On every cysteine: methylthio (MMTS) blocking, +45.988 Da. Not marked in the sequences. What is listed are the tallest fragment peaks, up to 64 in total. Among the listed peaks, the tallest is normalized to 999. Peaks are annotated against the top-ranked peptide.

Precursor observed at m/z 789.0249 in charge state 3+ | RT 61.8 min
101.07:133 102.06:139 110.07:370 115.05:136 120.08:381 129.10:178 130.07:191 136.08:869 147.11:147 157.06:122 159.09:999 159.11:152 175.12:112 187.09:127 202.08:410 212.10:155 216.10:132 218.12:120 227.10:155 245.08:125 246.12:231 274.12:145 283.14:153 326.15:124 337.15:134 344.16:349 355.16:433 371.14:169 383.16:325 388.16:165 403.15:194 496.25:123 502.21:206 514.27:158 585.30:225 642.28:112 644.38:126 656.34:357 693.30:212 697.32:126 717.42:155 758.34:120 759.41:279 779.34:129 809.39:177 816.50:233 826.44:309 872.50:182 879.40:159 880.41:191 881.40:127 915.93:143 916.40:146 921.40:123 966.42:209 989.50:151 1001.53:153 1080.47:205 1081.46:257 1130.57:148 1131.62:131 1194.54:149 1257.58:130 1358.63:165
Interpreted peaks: {"344.16": "y3", "514.27": "y5", "585.30": "y6", "656.34": "y7", "826.44": "y9", "989.50": "y10", "403.15": "b4", "502.21": "b5", "326.15": "y3-H2O", "496.25": "y5-H2O", "102.06": "imm. E", "110.07": "imm. H", "136.08": "imm. Y"}
Candidates, best first:
* SADEVINMANDSEYGLAAGIHTS (90%)
Modifications: none; Intensity explained: 27%; Protein match: Potassium-activated aldehyde dehydrogenase, mitochondrial (ALD4, P46367); Location: 434-456; Protein's organism: Saccharomyces cerevisiae; Observed mass: 2364.053 Da; Specificity: one end was not made by the enzyme; Stretches of unproven order: S1-E4, I6-E13, G15-L16, G19-I20, H21-S23

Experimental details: Sample origin: Saccharomyces cerevisiae. The sample: material: mitochondria; method: Orbitrap Exploris 480, DDA positive mode. The digest was prepared with trypsin.